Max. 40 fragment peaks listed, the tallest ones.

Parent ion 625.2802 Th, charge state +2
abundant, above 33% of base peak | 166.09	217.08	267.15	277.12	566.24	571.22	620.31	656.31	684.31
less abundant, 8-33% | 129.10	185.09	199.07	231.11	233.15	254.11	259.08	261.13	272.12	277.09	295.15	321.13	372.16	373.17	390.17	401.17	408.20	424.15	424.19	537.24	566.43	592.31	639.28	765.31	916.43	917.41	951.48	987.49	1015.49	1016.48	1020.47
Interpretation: FFEM[+15.9949]LPSSEF 99%
Modifications: oxidation on M4
Calculated monoisotopic mass: 1248.5373 Da
Precursor error: +6.9 ppm
Matched intensity: 74%
Bond coverage: 5 of 9
Neutral mass: 1248.546 Da
Matched peaks:
166.09 y1
566.24 y5
571.22 b4
277.12 y2-18
684.31 b5
656.31 a5
267.15 a2
620.31 b5-64
217.08 SE internal
401.17 PSSE internal
295.15 b2
277.09 EM[+15.9949] internal
537.24 FEM[+15.9949]L internal
259.08 EM[+15.9949]-18 internal
199.07 SE-18 internal
424.15 FEM[+15.9949] internal
254.11 PSS-18 internal
372.16 EM[+15.9949]L-18 internal
390.17 EM[+15.9949]L internal
261.13 M[+15.9949]L internal
272.12 PSS internal
185.09 PS internal
424.19 b3
1020.47 b9-64

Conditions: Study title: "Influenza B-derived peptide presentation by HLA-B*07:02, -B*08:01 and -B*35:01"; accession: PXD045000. Organism of origin: Homo sapiens. Experimental condition: strain: C1R.B*35:01; material: B-lymphoblastoid cells; genotype: transfected with HLA-B*35:01; treatment: uninfected; extract: HLA class I peptides immunopurified with W6/32 antibody; fraction: pool 8. No protease digestion was performed before the peptides were measured. Spectrometer: Q Exactive.